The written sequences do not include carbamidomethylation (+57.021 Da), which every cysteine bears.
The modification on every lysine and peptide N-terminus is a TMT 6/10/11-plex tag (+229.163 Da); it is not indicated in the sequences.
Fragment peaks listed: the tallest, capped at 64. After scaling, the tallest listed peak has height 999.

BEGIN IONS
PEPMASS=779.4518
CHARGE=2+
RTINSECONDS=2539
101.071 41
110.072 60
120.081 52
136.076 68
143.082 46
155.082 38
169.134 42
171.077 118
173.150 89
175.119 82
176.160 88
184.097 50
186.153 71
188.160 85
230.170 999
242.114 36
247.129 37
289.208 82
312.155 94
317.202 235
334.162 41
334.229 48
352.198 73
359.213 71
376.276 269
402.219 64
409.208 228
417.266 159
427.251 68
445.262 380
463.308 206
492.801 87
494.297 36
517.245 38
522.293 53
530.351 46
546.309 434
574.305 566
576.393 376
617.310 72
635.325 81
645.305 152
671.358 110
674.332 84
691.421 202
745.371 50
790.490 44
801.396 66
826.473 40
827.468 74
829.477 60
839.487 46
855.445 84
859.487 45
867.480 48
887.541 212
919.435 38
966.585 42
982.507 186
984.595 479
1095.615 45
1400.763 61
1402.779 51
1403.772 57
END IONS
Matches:
1. SQEPPVDLSK [0.99]
Modified residues: only the fixed ones
Chemical formula: C63[13C]8H118N14[15N]2O22
Calculated mass: 1556.8816 Da
Precursor error: +4.8 ppm
Share of listed intensity explained: 70%
Cleavages seen: 9 of 9
Protein: Myosin light chain 6B (Myl6b, Q8CI43)
Position in protein: 46-55
Taxon: Mus musculus
Precursor neutral mass: 1556.889 Da
Residues whose order the peaks leave open: none
What each peak is: y1 +K 376.28, y2 +S 463.31, y3 +L 576.39, y4 +D 691.42, y5 +V 790.49, y6 +P 887.54, y7 +P 984.60, y7^2 492.80, b1 +S 317.20, b2 +Q 445.26, b3 +E 574.31, b4 +P 671.36, b6 +PV 867.48, b7 +D 982.51, y7-H2O 966.59, b2-H2O 427.25, a1 289.21, a2 417.27, a3 546.31, a6 839.49, int(PVD) 312.16, int(PPVD) 409.21, int(PPVDL) 522.29, imm(Q) 101.07, cleaved tag 230.17

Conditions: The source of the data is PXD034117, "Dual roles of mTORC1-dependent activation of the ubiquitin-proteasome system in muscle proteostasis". The sample originates from Mus musculus. The sample: material: skeletal muscle. The protease used was trypsin. Recorded on Q Exactive HF.